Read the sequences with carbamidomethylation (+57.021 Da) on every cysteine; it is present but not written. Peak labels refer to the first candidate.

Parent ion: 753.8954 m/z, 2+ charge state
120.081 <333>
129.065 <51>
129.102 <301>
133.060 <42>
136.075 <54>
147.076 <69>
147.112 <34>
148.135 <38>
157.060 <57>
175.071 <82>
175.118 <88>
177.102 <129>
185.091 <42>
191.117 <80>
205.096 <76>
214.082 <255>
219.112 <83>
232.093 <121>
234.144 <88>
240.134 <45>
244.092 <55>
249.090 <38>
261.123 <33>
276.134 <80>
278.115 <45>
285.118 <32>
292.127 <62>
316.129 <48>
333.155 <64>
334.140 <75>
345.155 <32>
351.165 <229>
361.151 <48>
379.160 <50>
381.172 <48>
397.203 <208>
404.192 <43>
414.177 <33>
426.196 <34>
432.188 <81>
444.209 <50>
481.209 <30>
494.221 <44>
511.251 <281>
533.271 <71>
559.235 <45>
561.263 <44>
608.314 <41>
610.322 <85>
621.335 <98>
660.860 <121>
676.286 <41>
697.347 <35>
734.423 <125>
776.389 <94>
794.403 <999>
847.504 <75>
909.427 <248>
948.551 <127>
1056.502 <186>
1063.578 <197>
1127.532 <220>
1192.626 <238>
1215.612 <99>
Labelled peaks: 1192.626 y_10, 1063.578 y_9, 948.551 y_8, 734.423 y_6, 660.860 y_11++, 621.335 y_5, 175.118 y_1, 847.504 y_7, 444.209 b_4, 559.235 b_5, 426.196 b_4-H2O
ID: GEKEDTLLTTMLR (0.99)
Molecular formula: C63H111N17O23S | Precursor error: +0.2 ppm | Backbone bonds with an ion: 8 of 12 | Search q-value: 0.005 | Order taken from the database: G1-E2, T9-L12

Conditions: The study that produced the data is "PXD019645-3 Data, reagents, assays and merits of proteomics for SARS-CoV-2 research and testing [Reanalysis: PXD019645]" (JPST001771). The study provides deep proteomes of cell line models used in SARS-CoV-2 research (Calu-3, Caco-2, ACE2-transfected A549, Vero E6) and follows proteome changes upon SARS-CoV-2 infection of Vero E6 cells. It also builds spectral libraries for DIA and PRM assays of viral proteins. Conditions of this sample: material: cells. Proteins were cut into peptides with trypsin. MS instrument: Orbitrap Fusion Lumos.